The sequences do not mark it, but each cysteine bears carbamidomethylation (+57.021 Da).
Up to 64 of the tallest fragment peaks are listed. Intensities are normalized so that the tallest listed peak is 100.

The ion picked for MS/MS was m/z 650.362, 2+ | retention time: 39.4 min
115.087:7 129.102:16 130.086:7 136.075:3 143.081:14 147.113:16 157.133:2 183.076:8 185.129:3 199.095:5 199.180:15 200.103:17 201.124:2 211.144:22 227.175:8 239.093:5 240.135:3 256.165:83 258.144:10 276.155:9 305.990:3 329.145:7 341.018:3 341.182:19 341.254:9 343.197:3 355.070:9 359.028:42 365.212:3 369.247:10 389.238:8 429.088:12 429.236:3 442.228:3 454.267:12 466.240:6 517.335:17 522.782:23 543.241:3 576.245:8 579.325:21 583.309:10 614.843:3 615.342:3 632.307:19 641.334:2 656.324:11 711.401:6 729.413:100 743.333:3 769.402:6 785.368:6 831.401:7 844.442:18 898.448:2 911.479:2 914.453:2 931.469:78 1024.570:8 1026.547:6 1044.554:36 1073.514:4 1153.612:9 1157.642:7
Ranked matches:
  AALLSDPDKIEK [0.99]
Molecular formula: C57H98N14O20
Monoisotopic mass: 1298.7082 Da
Species: Homo sapiens
Neutral mass: 1298.709 Da
Residues whose order the peaks leave open: P7-D8
Matched peaks:
a2: 115.087
y1-H2O: 129.102
y1-NH3: 130.086
b2: 143.081
y1: 147.113
int AL-CO: 157.133
int AL: 185.129
int LL-CO: 199.180
int LS: 201.124
int LL: 227.175
b3: 256.165
y2-H2O: 258.144
y2: 276.155
int PDK: 341.182
a4: 341.254
y6^2+: 365.212
b4: 369.247
y3: 389.238
int LLSD: 429.236
int PDKI: 454.267
y8^2+: 466.240
y4: 517.335
y9^2+: 522.782
y10^2+: 579.325
int PDKIE: 583.309
y11^2+: 614.843
y5-NH3: 615.342
y6-H2O: 711.401
y6: 729.413
y7: 844.442
b9: 911.479
y8-NH3: 914.453
y8: 931.469
b10: 1024.570
y9-H2O: 1026.547
y9: 1044.554
b11: 1153.612
y10: 1157.642

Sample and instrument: Biological source: Homo sapiens. Precursors were fragmented using HCD.